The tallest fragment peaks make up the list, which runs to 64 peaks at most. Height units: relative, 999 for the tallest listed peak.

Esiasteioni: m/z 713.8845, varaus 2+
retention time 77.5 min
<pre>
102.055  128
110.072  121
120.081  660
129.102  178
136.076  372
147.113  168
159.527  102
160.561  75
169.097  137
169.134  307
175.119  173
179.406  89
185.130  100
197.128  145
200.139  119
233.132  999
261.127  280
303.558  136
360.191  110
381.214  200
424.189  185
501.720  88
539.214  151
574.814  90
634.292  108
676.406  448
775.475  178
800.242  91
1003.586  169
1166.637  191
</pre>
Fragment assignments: 147.113 -> y1 +K | 381.214 -> y3 +SF | 676.406 -> y6 +PVV | 775.475 -> y7 +V | 1003.586 -> y9 +DI | 1166.637 -> y10 +Y | 261.127 -> b2 +M(+15.99)L | 424.189 -> b3 +Y | 539.214 -> b4 +D | 129.102 -> y1-H2O | 574.814 -> y10-H2O(2+) | 197.128 -> b2-CH4SO | 360.191 -> b3-CH4SO | 634.292 -> b5-H2O | 233.132 -> a2 | 120.081 -> imm. F | 136.076 -> imm. Y
Top hit: M(+15.99)LYDIVPVVSFK (confidence 0.99)
Modifications: oxidation on M1 | Elemental formula: C68H107N13O18S | Bond coverage: 7 of 11 | Taxon: Bos taurus | Observed mass: 1425.754 Da | Order taken from the database: M1-L2, P7-V9, S10-F11

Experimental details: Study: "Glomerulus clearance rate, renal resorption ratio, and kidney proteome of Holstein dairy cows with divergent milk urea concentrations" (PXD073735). The sample under study is from Bos taurus. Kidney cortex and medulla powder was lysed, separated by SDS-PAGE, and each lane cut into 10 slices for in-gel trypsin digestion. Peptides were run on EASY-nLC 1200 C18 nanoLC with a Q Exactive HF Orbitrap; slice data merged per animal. Digestion was done with trypsin. Instrument used: Q Exactive HF.